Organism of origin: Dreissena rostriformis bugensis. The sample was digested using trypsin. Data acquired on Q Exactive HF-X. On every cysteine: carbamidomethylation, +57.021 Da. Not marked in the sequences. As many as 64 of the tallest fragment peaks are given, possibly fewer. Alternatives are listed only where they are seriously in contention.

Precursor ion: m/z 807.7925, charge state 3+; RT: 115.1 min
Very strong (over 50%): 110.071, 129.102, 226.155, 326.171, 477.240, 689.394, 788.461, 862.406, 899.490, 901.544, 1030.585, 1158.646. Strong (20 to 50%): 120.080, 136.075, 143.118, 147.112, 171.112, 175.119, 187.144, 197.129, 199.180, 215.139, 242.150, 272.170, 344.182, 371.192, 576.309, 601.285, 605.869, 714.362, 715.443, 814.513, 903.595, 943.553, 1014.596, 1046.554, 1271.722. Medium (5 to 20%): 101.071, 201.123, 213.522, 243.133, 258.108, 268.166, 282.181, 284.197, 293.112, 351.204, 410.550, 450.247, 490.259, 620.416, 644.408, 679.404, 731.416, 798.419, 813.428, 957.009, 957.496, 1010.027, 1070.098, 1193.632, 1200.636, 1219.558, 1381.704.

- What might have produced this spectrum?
  LGLPKPALLHSTFFPALQGAQSK
Posterior probability: 99%

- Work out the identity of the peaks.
  - b20²⁺, 1030.585
- y9, 899.490
- y1-H2O, 129.102
- immonium H, 110.071
- immonium F, 120.080
- a2, 143.118
- y1, 147.112
- y6-NH3, 601.285
- b9, 903.595
- b12-H2O²⁺, 605.869
- y10, 1046.554
- y7-NH3, 714.362
- b2, 171.112
- y18²⁺, 957.009
- y11, 1193.632
- GLP internal, 268.166
- immonium Q, 101.071
- PAL internal, 282.181
- y5, 490.259
- b3, 284.197
- b13-H2O²⁺, 679.404
- y9²⁺, 450.247
- y13, 1381.704

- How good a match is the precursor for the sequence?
  The expected m/z is 807.7933, making the error -1.0 ppm.

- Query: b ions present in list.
  b2, b3, b9 and b20.

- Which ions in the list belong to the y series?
  y1, y5, y9, y10, y11, y13 and y18.